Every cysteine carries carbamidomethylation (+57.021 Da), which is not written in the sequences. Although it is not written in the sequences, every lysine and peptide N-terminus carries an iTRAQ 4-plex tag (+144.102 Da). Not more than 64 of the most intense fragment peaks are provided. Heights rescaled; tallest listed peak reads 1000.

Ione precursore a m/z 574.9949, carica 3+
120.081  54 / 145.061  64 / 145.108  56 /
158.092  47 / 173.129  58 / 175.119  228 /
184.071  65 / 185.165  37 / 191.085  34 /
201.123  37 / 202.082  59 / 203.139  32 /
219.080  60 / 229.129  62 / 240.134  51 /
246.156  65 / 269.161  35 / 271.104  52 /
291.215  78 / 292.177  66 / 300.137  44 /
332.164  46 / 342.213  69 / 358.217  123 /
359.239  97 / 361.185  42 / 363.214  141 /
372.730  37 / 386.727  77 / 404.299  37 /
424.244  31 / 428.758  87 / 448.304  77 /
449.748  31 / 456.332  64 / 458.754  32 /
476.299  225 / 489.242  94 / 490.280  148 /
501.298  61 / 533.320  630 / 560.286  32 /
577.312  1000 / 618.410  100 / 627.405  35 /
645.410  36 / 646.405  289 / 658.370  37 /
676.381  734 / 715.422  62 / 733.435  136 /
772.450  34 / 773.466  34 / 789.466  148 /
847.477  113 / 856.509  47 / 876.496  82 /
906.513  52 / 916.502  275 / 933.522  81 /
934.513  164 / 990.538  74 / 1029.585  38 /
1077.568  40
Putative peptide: FALGLSGGSLVSMLAR
Confidence in the match: 99%
PTMs: only the fixed ones
Molecular formula: C74[13C]3H131N20[15N]O21S
Theoretical neutral mass: 1721.9620 Da
Precursor mass error: +0.5 ppm
Intensity explained: 85%
Bond coverage: 15 of 15
Observed mass: 1721.963 Da
Residues the ladder does not order: none
Matched peaks:
175.119 → y1
246.156 → y2
359.239 → y3
490.280 → y4
577.312 → y5
676.381 → y6
789.466 → y7
876.496 → y8
933.522 → y9
990.538 → y10
1077.568 → y11
292.177 → b1
363.214 → b2
476.299 → b3
533.320 → b4
646.405 → b5
733.435 → b6
847.477 → b8
934.513 → b9
158.092 → y1-NH3
229.129 → y2-NH3
342.213 → y3-NH3
560.286 → y5-NH3
658.370 → y6-H2O
386.727 → y7-NH3++
458.754 → y9-NH3++
715.422 → b6-H2O
772.450 → b7-H2O
916.502 → b9-H2O
1029.585 → b10-H2O
448.304 → a3
618.410 → a5
906.513 → a9
145.061 → int(SG)
173.129 → int(LS-CO)
184.071 → int(SGG-H2O)
191.085 → int(SM-CO)
201.123 → int(LS)
202.082 → int(SGG)
219.080 → int(SM)
332.164 → int(SML)
120.081 → Imm-F
145.108 → intact tag

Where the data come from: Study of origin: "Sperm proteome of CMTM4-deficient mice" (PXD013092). Organism: Mus musculus. The sample: material: sperm; itraq mix: Cmtm4 knockout and wild type. Protease: trypsin. The mass spectrometer used for acquisition was Q Exactive.